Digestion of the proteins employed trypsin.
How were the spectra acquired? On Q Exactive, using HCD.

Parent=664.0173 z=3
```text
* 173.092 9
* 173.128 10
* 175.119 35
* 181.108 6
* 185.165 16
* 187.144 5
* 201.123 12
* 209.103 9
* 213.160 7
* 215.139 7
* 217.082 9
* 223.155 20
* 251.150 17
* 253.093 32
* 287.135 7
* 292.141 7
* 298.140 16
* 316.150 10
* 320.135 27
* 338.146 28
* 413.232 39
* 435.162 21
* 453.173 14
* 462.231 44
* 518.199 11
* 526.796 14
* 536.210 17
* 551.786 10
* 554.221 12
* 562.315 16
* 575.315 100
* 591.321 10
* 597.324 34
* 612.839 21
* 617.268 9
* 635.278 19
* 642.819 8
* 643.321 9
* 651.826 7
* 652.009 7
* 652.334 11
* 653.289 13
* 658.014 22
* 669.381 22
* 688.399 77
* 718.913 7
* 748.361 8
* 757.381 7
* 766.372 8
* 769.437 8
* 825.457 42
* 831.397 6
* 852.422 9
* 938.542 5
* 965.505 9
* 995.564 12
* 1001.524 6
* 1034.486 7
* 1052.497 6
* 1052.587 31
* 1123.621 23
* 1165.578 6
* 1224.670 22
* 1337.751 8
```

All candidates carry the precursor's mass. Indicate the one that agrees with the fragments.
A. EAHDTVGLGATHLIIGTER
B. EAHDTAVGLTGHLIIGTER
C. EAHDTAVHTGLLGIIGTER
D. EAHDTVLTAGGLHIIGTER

It's D: EAHDTVLTAGGLHIIGTER. b and y ions that find a matching peak: 15 for A, 13 for B, 10 for C and 26 for D.

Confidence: 99%
What each peak is: {"y1": 175.119, "y4": 462.231, "y5": 575.315, "y6": 688.399, "y7": 825.457, "y7(2+)": 413.232, "y8": 938.542, "y9": 995.564, "y10": 1052.587, "y10(2+)": 526.796, "y11": 1123.621, "y11(2+)": 562.315, "y12": 1224.670, "y12(2+)": 612.839, "y13": 1337.751, "y13(2+)": 669.381, "y14(2+)": 718.913, "y15(2+)": 769.437, "y17(3+)": 597.324, "b3": 338.146, "b4": 453.173, "b5": 554.221, "b6": 653.289, "b7": 766.372, "b11": 1052.497, "b12": 1165.578, "b13(2+)": 651.826, "y2-NH3": 287.135, "b3-H2O": 320.135, "b4-H2O": 435.162, "b5-H2O": 536.210, "b6-H2O": 635.278, "b7-H2O": 748.361, "b11-H2O": 1034.486, "b13-H2O(2+)": 642.819, "a2": 173.092, "parent-H2O(3+)": 658.014, "internal TV-CO": 173.128, "internal AH-CO": 181.108, "internal VL-CO": 185.165, "internal LT-CO": 187.144, "internal TV": 201.123, "internal AH": 209.103, "internal VL": 213.160, "internal LT": 215.139, "internal DT": 217.082, "internal LH-CO": 223.155, "internal LH": 251.150, "internal HD": 253.093, "internal DTV-H2O": 298.140, "internal DTV": 316.150, "b13-H2O(2+) isotope": 643.321}